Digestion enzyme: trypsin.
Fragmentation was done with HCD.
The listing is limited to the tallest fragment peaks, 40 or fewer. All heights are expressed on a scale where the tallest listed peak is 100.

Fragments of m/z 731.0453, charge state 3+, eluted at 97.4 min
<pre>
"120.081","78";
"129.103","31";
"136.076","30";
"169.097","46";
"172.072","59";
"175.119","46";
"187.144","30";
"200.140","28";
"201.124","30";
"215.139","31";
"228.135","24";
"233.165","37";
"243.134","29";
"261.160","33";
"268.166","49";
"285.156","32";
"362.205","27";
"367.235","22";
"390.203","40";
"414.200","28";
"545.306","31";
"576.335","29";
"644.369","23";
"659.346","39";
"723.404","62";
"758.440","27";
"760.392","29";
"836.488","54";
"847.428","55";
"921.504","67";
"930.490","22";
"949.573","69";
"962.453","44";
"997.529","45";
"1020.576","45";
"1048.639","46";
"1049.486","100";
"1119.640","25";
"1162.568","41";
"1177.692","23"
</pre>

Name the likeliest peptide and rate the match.
1. IFELLADAGVISDSTNGALER | 99%

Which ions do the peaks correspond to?
1049.486 = y10; 120.081 = F immonium; 847.428 = y8; 175.119 = y1; 962.453 = y9; 1162.568 = y11; 390.203 = b3; 659.346 = y6; 233.165 = a2; 261.160 = b2; 545.306 = y5; 760.392 = y7; 362.205 = a3; 228.135 = int AGV; 930.490 = b9

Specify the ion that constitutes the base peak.
At m/z 1049.486: y10, corresponding to the last 10 residues (SDSTNGALER), charge 1+.

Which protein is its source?
Protein furry homolog (FRY, Q5TBA9), residues 1036 to 1056.

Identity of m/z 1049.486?
mz=1049.486; ion=y10; description=the last 10 residues (SDSTNGALER), charge 1+

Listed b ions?
b2, b3 and b9.